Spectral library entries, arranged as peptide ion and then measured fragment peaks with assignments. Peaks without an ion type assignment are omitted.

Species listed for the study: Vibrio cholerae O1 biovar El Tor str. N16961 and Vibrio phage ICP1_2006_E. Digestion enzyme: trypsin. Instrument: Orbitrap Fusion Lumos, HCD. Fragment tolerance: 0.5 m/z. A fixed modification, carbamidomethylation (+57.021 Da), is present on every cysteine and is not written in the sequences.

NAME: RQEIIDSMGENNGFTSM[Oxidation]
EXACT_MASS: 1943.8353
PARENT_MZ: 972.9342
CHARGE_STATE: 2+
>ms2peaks
166.08 ... 53.4 (y1), 235.06 ... 9.9 (y2-H2O), 253.04 ... 51.3 (y2), 268.02 ... 8.3 (b2-NH3),
285.20 ... 8.5 (b2), 336.05 ... 5.9 (y3-H2O), 354.10 ... 15.6 (y3), 386.15 ... 12.9 (a3),
397.13 ... 14.0 (b3-NH3), 414.16 ... 30.6 (b3), 415.09 ... 6.9 (b3 13C), 499.19 ... 13.7 (a4),
510.15 ... 11.7 (b4-NH3), 527.14 ... 14.8 (b4), 612.27 ... 22.4 (a5), 640.29 ... 32.8 (b5),
738.25 ... 23.8 (b6-NH3), 755.27 ... 100.0 (b6), 756.32 ... 19.9 (b6 13C), 814.41 ... 8.0 (a7),
824.34 ... 6.8 (b7-H2O), 842.31 ... 15.5 (b7), 843.39 ... 5.6 (b7 13C), 1030.41 ... 12.5 (b9),
1131.50 ... 15.5 (a10), 1159.40 ... 16.8 (b10), 1273.44 ... 12.3 (b11), 1359.53 ... 7.0 (a12),
1387.53 ... 8.4 (b12), 1427.41 ... 5.3 (b13-NH3), 1444.51 ... 7.5 (b13)
END
Certainty: 99%